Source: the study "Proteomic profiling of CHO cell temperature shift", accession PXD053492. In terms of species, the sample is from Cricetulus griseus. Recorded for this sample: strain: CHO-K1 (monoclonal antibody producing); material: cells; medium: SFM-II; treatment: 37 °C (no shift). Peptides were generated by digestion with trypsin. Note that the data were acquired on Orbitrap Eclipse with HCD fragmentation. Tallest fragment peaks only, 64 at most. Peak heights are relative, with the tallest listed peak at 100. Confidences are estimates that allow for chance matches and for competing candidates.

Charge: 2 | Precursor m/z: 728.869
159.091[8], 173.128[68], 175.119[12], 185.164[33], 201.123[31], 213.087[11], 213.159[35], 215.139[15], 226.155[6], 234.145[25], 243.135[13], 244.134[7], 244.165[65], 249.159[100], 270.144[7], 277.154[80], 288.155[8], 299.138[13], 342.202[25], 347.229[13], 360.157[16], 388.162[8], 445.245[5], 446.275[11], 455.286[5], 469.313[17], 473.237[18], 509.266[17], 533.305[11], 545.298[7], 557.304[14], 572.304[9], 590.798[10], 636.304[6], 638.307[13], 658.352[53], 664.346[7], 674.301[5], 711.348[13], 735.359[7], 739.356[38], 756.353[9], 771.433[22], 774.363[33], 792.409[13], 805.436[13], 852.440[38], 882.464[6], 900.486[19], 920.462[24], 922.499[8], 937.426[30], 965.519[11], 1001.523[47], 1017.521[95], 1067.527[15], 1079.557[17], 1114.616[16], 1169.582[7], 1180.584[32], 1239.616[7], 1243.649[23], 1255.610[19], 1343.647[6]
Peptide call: IYYPDFIVSDPK
How sure: 99%
Modifications: none | Chemical formula: C71H101N13O20 | Share of listed intensity explained: 36% | Protein: DNA ligase (Lig3, G3GTU1) | Protein positions: 767-778 | Protein's organism: Cricetulus griseus | Neutral mass: 1455.723 Da | Order not fixed by the main ion series: F6-I7, V8-D10, P11-K12
Explained peaks:
y2-18 226.16
y2 244.17
a2 249.16
b2 277.15
int. PDF 360.16
int. PDFI 473.24
y9^2+ 509.27
y5 545.30
int. PDFIV 572.30
y10^2+ 590.80
y7 805.44
y8 920.46
y9 1017.52
y10 1180.58
y11 1343.65